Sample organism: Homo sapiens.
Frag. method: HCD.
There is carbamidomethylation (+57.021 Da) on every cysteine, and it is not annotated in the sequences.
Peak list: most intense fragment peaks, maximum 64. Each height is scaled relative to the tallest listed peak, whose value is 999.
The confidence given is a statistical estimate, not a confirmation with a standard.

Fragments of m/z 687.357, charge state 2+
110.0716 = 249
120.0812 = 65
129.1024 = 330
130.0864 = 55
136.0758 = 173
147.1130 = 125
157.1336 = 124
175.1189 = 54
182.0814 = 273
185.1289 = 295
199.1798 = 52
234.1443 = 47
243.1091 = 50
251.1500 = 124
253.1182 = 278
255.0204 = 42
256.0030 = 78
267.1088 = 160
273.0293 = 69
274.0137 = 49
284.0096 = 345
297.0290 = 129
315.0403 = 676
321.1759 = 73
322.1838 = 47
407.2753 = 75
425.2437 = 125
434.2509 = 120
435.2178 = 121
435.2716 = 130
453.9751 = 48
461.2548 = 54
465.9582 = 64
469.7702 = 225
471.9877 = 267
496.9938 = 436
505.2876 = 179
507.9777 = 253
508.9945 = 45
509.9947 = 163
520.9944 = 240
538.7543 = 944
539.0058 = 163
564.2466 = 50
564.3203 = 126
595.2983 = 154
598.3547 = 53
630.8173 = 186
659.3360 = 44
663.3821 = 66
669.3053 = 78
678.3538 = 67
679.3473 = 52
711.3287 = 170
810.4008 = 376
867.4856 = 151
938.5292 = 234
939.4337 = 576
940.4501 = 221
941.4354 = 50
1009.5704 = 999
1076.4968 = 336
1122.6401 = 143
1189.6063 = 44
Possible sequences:
1. IAIHEVFENSSK, 99%
Explained intensity: 40%
From protein: NUAK family SNF1-like kinase 2 (NUAK2, Q9H093)
Residues: 113-124
Measured neutral mass: 1372.699 Da
Fragment assignments: {"y9^2+": 538.75, "y8": 939.43, "y7": 810.40, "y9": 1076.50, "y1-18": 129.10, "b2": 185.13, "Imm-H": 110.07, "y11^2+": 630.82, "y6": 711.33, "y10^2+": 595.30, "b4": 435.27, "b5": 564.32, "y1": 147.11, "a2": 157.13, "y4": 435.22, "a4": 407.28, "y3": 321.18, "parent-18^2+": 678.35, "b6": 663.38, "Imm-F": 120.08, "y1-17": 130.09, "y2": 234.14, "y10": 1189.61}